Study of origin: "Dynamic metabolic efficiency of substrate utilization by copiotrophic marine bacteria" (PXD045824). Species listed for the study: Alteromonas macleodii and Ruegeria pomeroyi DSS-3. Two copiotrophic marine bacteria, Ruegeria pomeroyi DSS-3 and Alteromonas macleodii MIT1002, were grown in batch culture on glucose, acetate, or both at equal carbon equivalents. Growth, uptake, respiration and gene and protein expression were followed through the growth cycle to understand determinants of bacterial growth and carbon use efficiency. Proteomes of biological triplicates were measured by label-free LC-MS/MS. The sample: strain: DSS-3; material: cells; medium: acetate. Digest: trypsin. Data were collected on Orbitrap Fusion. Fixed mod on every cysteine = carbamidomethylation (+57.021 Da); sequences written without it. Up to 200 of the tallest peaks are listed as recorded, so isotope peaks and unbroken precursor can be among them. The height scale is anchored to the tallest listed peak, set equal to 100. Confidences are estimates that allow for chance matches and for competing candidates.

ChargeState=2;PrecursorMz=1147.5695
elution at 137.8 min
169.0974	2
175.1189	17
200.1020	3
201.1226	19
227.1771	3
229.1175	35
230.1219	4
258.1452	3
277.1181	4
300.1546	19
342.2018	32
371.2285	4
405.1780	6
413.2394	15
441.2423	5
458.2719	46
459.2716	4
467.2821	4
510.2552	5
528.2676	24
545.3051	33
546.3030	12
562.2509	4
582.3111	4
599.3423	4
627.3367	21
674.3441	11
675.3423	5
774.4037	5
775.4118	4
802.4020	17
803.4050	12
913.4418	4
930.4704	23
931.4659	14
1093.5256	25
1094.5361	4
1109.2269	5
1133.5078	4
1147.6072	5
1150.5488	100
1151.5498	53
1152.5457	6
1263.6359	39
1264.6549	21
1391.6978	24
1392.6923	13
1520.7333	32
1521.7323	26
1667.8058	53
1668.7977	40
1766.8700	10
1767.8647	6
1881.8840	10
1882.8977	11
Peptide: DLLADVFEQIGYQQESPSVR
ID confidence: 99%
Molecular formula: C101H156N26O35; Theoretical neutral mass: 2293.1226 Da; Matched intensity: 93%; Backbone bonds with an ion: 16 of 19; Species: Ruegeria pomeroyi; Order not fixed by the main ion series: D1-L2, P17-V19
Peak labels:
175.1189	y1
201.1226	a2
227.1771	int(LL)
229.1175	b2
230.1219	b2 isotope
277.1181	int(FE)
300.1546	int(LAD)
342.2018	b3
405.1780	int(FEQ)
413.2394	b4
441.2423	y4-NH3
458.2719	y4
459.2716	y4 isotope
510.2552	b5-H2O
528.2676	b5
545.3051	y5
599.3423	a6
627.3367	b6
674.3441	y6
675.3423	y6 isotope
774.4037	b7
775.4118	b7 isotope
802.4020	y7
803.4050	y7 isotope
913.4418	y8-NH3
930.4704	y8
931.4659	y8 isotope
1093.5256	y9
1094.5361	y9 isotope
1133.5078	y10-NH3
1150.5488	y10
1151.5498	y10 isotope
1152.5457	y10 2nd isotope
1263.6359	y11
1391.6978	y12
1392.6923	y12 isotope
1520.7333	y13
1521.7323	y13 isotope
1667.8058	y14
1668.7977	y14 isotope
1766.8700	y15
1767.8647	y15 isotope
1881.8840	y16
1882.8977	y16 isotope